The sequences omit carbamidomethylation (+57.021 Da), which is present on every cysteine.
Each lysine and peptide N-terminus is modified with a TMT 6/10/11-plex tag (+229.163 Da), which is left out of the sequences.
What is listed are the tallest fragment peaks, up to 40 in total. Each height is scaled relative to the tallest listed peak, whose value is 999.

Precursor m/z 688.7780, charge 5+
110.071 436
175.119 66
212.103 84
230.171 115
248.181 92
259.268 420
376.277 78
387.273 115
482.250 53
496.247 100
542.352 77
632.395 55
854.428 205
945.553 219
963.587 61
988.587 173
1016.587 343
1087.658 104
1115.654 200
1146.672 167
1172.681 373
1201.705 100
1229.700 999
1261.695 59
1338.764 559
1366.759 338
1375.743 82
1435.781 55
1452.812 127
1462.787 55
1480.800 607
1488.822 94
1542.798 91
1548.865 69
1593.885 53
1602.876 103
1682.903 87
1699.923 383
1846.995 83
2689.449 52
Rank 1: RIGFGANAVGGHNLFPNLNDETGKDLVR
Confidence: secure
Runners-up: none in contention
PTMs: only the fixed ones | Theoretical neutral mass: 3438.8526 Da | Share of listed intensity explained: 81% | Bond coverage: 16 of 27 | Source protein: Uncharacterized oxidoreductase YccK (yccK, P46905) | Position in protein: 16-43 | Observed mass: 3438.854 Da
Ion assignments: [(175.119, "y1"), (387.273, "y3"), (1146.672, "y8"), (1261.695, "y9"), (1375.743, "y10"), (1488.822, "y11"), (1602.876, "y12"), (1699.923, "y13"), (1846.995, "y14"), (945.553, "b7"), (1016.587, "b8"), (1115.654, "b9"), (1172.681, "b10"), (1229.700, "b11"), (1366.759, "b12"), (1480.800, "b13"), (1593.885, "b14"), (1682.903, "y13-NH3"), (1462.787, "b13-H2O"), (988.587, "a8"), (1087.658, "a9"), (1201.705, "a11"), (1338.764, "a12"), (1452.812, "a13"), (212.103, "internal PN"), (110.071, "imm. H"), (230.171, "tag ion")]

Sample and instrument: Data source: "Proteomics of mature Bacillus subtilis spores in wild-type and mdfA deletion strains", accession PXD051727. Organism: Bacillus subtilis PY79. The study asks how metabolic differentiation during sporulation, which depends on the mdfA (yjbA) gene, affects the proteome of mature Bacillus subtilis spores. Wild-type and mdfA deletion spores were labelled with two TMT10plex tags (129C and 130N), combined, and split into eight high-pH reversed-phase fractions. The sample: strain: PY79; material: mature spores; extract: high pH reversed-phase peptide fraction; fraction: 7. Proteolytic enzyme: trypsin. The peptides were measured on Orbitrap Fusion.